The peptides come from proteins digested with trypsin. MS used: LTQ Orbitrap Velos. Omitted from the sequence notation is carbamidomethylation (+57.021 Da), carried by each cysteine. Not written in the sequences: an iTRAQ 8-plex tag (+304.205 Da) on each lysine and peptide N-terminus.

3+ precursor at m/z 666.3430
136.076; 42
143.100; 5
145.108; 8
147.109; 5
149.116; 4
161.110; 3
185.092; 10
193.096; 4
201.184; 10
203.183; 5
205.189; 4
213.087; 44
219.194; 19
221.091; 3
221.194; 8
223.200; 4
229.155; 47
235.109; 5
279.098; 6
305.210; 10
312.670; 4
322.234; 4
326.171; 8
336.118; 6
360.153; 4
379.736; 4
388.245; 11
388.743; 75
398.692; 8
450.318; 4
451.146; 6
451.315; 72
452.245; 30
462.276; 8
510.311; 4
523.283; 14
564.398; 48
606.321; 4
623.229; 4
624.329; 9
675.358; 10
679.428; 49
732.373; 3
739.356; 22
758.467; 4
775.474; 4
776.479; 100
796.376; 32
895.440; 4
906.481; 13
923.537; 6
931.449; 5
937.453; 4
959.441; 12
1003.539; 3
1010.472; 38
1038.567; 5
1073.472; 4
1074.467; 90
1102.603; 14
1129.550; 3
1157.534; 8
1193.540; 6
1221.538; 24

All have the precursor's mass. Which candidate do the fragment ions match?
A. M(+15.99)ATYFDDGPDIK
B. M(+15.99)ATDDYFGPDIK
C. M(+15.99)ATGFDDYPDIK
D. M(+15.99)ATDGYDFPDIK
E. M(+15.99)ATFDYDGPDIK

D, that is, M(+15.99)ATDGYDFPDIK. Matched b and y ions per candidate: 9 for A, 10 for B, 9 for C, 16 for D and 9 for E.

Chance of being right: 99%
Identified fragments: immonium Y = 136.08 | internal PD-CO = 185.09 | internal GY-CO = 193.10 | internal PD = 213.09 | internal GY = 221.09 | internal YD = 279.10 | cleaved tag = 305.21 | internal PDI = 326.17 | internal DGY = 336.12 | internal DFP = 360.15 | y4-H2O 2+ = 379.74 | y4 2+ = 388.74 | internal DGYD = 451.15 | y1 = 451.32 | b1 = 452.25 | y5 2+ = 462.28 | b2 = 523.28 | y2 = 564.40 | b3-H2O = 606.32 | b3 = 624.33 | b4-CH4SO = 675.36 | y3 = 679.43 | b4 = 739.36 | y4-H2O = 758.47 | y4 = 776.48 | b5 = 796.38 | b6-CH4SO = 895.44 | y5 = 923.54 | a6 = 931.45 | b6 = 959.44 | b7-CH4SO = 1010.47 | y6 = 1038.57 | b7 = 1074.47 | b8-CH4SO = 1157.53 | a8 = 1193.54 | b8 = 1221.54